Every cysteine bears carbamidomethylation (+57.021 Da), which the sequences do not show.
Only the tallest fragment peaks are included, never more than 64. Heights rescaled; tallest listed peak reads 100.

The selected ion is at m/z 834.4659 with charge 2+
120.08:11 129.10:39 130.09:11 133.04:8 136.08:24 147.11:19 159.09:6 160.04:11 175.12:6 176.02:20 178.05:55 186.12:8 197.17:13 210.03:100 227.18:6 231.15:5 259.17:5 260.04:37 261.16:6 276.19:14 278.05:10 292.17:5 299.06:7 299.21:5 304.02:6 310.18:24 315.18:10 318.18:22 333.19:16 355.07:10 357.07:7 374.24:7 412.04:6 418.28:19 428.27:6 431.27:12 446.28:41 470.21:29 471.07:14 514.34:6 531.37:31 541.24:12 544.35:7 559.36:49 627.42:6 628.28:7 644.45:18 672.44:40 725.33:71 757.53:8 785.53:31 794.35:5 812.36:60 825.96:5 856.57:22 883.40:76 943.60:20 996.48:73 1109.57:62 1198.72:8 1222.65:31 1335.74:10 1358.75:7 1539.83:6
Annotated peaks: imm. F 120.08; y(1)-H2O 129.10; y(1)-NH3 130.09; imm. C(cam) 133.04; imm. Y 136.08; y(1) 147.11; b(2) 186.12; internal LL 227.18; internal FL 261.16; y(2)-H2O 292.17; y(2) 310.18; b(3)-H2O 315.18; internal GFL 318.18; b(3) 333.19; internal FLL 374.24; a(4) 418.28; b(4)-H2O 428.27; internal GFLL 431.27; b(4) 446.28; y(3) 470.21; a(5) 531.37; y(4) 541.24; b(5) 559.36; y(5) 628.28; a(6) 644.45; b(6) 672.44; y(6) 725.33; a(7) 757.53; b(7) 785.53; y(7)-H2O 794.35; y(7) 812.36; precursor-NH3++ 825.96; b(8) 856.57; y(8) 883.40; b(9) 943.60; y(9) 996.48; y(10) 1109.57; b(12) 1198.72; y(11) 1222.65; y(12) 1335.74; b(13) 1358.75; y(14) 1539.83
Assignment: KGFLLLLASPSACYK
ID confidence: 99%
PTMs: only the fixed ones
Molecular formula: C78H126N18O20S
Error: +3.4 ppm
Intensity explained: 73%
Cleavages seen: 14 of 14
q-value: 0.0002
Protein: Inactive protein-arginine deiminase type-6 (PADI6, Q6TGC4)
Position in protein: 498-512

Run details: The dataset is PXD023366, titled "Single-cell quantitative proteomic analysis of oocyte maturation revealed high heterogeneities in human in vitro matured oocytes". The material is from Homo sapiens. Experimental condition: material: oocyte (single cell); time: germinal vesicle stage; treatment: none (immature). Enzyme used for proteolysis: trypsin. For these measurements the instrument was Q Exactive HF and fragmentation was done by HCD.